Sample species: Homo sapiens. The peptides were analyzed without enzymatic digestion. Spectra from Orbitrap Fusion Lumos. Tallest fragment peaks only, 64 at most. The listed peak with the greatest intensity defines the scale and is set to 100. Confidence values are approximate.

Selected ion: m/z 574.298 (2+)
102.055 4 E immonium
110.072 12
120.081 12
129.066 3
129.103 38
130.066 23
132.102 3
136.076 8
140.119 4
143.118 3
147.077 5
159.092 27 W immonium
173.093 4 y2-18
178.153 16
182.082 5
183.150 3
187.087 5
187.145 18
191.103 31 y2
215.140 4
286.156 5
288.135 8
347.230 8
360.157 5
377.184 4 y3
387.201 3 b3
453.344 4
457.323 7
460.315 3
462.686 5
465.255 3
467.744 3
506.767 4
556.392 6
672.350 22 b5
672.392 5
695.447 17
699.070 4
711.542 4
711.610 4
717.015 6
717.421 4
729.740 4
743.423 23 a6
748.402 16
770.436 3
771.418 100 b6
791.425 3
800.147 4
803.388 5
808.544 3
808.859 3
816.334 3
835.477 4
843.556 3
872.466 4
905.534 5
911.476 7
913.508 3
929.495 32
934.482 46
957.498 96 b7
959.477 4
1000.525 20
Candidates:
- TERVWVWTA | 0.99
Mods: none | Formula: C54H78N14O14 | Theoretical neutral mass: 1146.5822 Da | Matched intensity: 42% | Backbone bonds with an ion: 4 of 8 | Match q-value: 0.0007 | Precursor neutral mass: 1146.581 Da | Order taken from the database: T1-R3, V4-W5, T8-A9